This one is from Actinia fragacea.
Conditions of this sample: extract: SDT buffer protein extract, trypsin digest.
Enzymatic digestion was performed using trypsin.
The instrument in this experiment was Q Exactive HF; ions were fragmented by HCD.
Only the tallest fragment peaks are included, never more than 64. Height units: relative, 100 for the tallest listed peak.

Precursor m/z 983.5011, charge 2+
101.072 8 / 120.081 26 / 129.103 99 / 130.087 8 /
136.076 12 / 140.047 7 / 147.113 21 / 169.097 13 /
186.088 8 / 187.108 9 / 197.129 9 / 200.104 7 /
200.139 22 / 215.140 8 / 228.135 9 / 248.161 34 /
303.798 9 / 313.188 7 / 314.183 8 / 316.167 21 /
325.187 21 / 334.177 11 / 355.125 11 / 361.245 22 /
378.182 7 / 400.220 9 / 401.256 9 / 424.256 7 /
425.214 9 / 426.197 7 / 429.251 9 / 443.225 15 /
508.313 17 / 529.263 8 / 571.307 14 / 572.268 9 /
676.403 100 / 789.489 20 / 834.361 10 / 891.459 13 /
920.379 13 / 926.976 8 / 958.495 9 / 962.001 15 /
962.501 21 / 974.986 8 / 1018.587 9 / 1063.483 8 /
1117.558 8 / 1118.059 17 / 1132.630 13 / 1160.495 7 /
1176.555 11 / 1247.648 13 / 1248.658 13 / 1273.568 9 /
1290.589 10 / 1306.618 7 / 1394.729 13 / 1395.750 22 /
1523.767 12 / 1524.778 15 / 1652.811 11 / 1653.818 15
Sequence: (carb)-AAKEEFDNTQLPAFLTK, 0.85 or another sequence or form, 0.15
Elemental formula: C88H136N22O29 | Precursor mass error: +1.7 ppm | Explained intensity: 68% | Cleavages seen: 13 of 16 | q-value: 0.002 | Protein match: Uncharacterized protein LOC116290139 (LOC116290139, A0A6P8H980) | Residues: 344-360 | Residues whose order the peaks leave open: A1-A2, T9-Q10, P12-A13
Labelled peaks: {"676.403": "y6", "129.103": "y1-H2O", "248.161": "y2", "120.081": "immonium F", "200.139": "int(AK)", "361.245": "y3", "147.113": "y1", "316.167": "int(PAF)", "789.489": "y7", "508.313": "y4", "1524.778": "y13 13C", "443.225": "b4", "1653.818": "y14 13C", "1394.729": "y12", "1248.658": "y11 13C", "1132.630": "y10", "1247.648": "y11", "169.097": "int(PA)", "1523.767": "y13", "1652.811": "y14", "1290.589": "b11", "834.361": "b7", "1273.568": "b11-NH3", "429.251": "int(LPAF)", "425.214": "b4-H2O", "572.268": "b5", "197.129": "int(LT-H2O)", "1018.587": "y9", "215.140": "int(LT)", "130.087": "y1-NH3", "974.986": "p-NH3++", "101.072": "immonium Q", "314.183": "b3", "186.088": "b2", "1160.495": "b10-NH3", "426.197": "b4-NH3"}